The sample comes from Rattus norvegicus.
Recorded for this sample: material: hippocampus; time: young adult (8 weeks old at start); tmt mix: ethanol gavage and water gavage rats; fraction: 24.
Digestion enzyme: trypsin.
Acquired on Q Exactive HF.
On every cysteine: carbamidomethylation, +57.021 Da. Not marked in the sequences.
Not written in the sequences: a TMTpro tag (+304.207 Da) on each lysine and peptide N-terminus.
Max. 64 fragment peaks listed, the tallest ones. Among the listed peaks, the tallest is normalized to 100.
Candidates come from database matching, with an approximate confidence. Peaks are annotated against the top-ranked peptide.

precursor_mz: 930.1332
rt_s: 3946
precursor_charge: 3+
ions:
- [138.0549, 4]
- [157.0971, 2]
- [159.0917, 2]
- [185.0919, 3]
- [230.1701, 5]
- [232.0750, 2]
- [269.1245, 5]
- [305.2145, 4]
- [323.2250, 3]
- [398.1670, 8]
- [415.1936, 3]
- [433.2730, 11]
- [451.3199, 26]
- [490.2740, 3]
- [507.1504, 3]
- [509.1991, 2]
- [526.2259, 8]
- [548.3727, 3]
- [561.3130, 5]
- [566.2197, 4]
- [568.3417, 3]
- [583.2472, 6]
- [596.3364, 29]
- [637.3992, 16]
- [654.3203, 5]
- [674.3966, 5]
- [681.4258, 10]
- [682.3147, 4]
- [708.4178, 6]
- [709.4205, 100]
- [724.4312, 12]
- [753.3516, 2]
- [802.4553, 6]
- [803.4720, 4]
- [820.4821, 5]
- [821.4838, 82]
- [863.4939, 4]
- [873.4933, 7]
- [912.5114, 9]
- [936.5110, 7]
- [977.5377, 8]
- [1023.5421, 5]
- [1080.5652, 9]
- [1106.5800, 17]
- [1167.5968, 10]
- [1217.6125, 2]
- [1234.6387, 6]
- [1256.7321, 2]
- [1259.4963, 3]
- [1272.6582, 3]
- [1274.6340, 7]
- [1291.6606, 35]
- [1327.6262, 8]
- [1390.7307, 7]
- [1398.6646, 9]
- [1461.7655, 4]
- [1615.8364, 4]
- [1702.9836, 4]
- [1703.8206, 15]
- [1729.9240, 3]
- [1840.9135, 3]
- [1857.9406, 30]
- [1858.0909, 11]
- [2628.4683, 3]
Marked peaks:
- y1 +K, 451.3199
- y2 +W, 637.3992
- y3 +S, 724.4312
- y4 +P, 821.4838
- y5 +D, 936.5110
- y6 +S, 1023.5421
- y7 +G, 1080.5652
- y8 +S, 1167.5968
- y9 +C, 1327.6262
- y10 +A, 1398.6646
- b1 +Q, 433.2730
- b2 +Y, 596.3364
- b3 +L, 709.4205
- b5 +PG, 863.4939
- b6 +N, 977.5377
- b7 +E, 1106.5800
- b8 +Q, 1234.6387
- b9 +G, 1291.6606
- b10 +V, 1390.7307
- b11 +A, 1461.7655
- y4-H2O, 803.4720
- b8-NH3, 1217.6125
- b9-NH3, 1274.6340
- a2, 568.3417
- a3, 681.4258
- internal GV, 157.0971
- internal PS, 185.0919
- internal AC, 232.0750
- internal PGN, 269.1245
- internal PGNE, 398.1670
- internal PGNEQ, 526.2259
- internal PGNEQG, 583.2472
- W immonium, 159.0917
- intact tag, 305.2145
Call: QYLPGNEQGVACSGSDPSWK, 0.99
PTMs: only the fixed ones
Chemical formula: C109[13C]14H188N28[15N]4O39S
Monoisotopic mass: 2787.3783 Da
Mass error: -0.2 ppm
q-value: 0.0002
Protein match: Probable cytosolic iron-sulfur protein assembly protein CIAO1 (Ciao1, Q5M7T1)
Organism: Rattus norvegicus